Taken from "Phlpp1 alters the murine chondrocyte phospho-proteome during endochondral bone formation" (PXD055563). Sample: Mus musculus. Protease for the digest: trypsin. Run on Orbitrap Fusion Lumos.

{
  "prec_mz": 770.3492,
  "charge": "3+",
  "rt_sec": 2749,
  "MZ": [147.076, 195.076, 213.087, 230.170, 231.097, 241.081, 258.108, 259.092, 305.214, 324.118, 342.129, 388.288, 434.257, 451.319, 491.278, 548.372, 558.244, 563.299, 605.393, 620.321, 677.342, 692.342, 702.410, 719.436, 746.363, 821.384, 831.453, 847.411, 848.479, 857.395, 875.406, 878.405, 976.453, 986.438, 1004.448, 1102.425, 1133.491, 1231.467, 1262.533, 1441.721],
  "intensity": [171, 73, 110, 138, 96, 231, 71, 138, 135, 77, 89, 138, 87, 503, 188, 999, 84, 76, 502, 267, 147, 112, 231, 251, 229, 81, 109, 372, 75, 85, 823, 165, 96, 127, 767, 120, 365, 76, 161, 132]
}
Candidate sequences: {"(tmtpro)-GEEGS(ph)EEEETENGPK(tmtpro)": 0.99}
PTMs: a TMTpro tag on the N-terminus, phosphorylation on S5 and a TMTpro tag on K15; Molecular formula: C79[13C]14H148N19[15N]4O42P; Calculated mass: 2308.0241 Da; Precursor mass error: +0.7 ppm; Explained intensity: 75%; Bond coverage: 10 of 14; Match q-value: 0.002; Species: Mus musculus; Neutral mass: 2308.026 Da
Peak labels:
* 213.087 = int. ET-H2O
* 231.097 = int. ET
* 241.081 = int. EE-H2O
* 259.092 = int. EE
* 305.214 = whole tag
* 451.319 = y1
* 491.278 = b2
* 548.372 = y2
* 605.393 = y3
* 620.321 = b3
* 677.342 = b4
* 702.410 = y4-NH3
* 719.436 = y4
* 746.363 = b5-H3PO4
* 831.453 = y5-NH3
* 848.479 = y5
* 875.406 = b6-H3PO4
* 1004.448 = b7-H3PO4
* 1102.425 = b7
* 1133.491 = b8-H3PO4
* 1231.467 = b8
* 1262.533 = b9-H3PO4